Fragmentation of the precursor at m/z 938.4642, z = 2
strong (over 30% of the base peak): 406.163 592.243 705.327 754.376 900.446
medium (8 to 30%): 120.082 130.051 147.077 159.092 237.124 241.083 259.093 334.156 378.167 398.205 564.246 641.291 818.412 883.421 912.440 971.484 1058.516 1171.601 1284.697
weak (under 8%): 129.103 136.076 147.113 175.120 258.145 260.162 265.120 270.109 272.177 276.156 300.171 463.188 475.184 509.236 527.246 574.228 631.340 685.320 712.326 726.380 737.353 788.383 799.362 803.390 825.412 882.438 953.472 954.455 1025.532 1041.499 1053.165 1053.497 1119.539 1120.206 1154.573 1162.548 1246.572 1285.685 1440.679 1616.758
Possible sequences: {"(ac)-SEFWLISAPGDKENLQ": "almost certain"}
Chemical formula: C85H126N20O28
Monoisotopic mass: 1874.9050 Da
Matched intensity: 77%
From protein: V-type proton ATPase subunit C 2 (ATP6V1C2, Q8NEY4)
Position in protein: 2-17
Protein's organism: Homo sapiens
Neutral mass: 1874.914 Da
Stretches of unproven order: G10-D11, K12-N14
Explained peaks:
592.243  b4
900.446  y8
406.163  b3
705.327  b5
1058.516  y10
971.484  y9
241.083  b2-H2O
883.421  y8-NH3
147.077  y1
1171.601  y11
259.093  b2
120.082  Imm-F
378.167  a3
641.291  internal PGDKEN
398.205  internal PGDK
159.092  Imm-W
818.412  b6
130.051  b1
564.246  a4
334.156  internal FW
631.340  y5
260.162  y2
882.438  y8-H2O
1616.758  b14
954.455  y9-NH3
574.228  b4-H2O
300.171  internal WL
527.246  internal PGDKE
803.390  y7
258.145  internal KE
1154.573  y11-NH3
270.109  internal PGD
953.472  y9-H2O
272.177  internal WL-CO

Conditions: The sample originates from Homo sapiens. Fragmented using HCD.